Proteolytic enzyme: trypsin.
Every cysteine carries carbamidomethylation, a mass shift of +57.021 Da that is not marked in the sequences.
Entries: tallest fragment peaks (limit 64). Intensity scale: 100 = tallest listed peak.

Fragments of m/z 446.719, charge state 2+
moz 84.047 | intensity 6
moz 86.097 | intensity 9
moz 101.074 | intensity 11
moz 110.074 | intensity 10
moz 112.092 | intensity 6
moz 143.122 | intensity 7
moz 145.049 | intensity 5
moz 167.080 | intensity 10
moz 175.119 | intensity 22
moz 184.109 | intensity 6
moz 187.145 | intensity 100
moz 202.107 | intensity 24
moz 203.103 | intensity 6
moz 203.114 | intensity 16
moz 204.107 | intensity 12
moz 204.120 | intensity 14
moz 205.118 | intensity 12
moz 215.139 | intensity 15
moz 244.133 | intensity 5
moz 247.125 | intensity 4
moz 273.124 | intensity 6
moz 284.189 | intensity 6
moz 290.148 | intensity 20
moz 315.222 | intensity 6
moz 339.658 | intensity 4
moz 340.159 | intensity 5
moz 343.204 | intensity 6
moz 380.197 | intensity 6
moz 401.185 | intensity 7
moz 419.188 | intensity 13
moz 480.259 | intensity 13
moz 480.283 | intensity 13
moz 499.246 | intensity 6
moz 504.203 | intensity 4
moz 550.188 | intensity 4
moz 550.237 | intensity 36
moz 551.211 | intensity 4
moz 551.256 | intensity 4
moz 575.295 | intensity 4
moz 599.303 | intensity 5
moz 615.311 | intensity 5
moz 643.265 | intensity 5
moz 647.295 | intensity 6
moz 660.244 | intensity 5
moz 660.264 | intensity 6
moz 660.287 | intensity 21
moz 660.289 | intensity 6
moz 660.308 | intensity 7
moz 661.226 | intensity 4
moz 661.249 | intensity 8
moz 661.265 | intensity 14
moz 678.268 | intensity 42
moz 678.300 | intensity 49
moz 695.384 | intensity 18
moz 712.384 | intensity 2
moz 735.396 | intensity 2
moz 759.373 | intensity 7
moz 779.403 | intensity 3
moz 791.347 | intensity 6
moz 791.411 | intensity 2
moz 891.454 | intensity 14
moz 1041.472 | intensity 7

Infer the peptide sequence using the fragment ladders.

Precursor: m/z 446.719; charge: 2+; neutral mass: 891.423 Da.

Here is the y series, read from the C-terminus and starting from water plus a proton (19.018):
y1 175.119: +156.101 = R
y2 290.148: +115.029 = D
y3 419.188: +129.040 = E
y4 550.237: +131.049 = M
y5 678.300: +128.063 = Q
Delta (MH+ - last y): 214.13 = a gap that may be L/I + T (this step gives no order)

b series, reading in from the N-terminus, initial value a proton (1.007):
b2 215.139: +214.132 = a gap that may be L/I + T (this step gives no order)
b3 343.204: +128.065 = Q

Partial sequence: (214.132 Da)QMEDR.

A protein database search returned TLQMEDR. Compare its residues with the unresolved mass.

The gap of 214.132 is TL, calculated 214.132.
Peptide mass: 891.412 Da (calculated).

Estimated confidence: near certain, 99%
Peaks accounted for:
187.15  a2
678.30  y5
550.24  y4
175.12  y1
660.29  y5-H2O
290.15  y2
215.14  b2
661.27  y5-NH3
419.19  y3
101.07  Imm-Q
86.10  Imm-L/I
401.19  y3-H2O
84.05  Imm-E-H2O
343.20  b3
273.12  y2-NH3
791.35  y6
339.66  y5++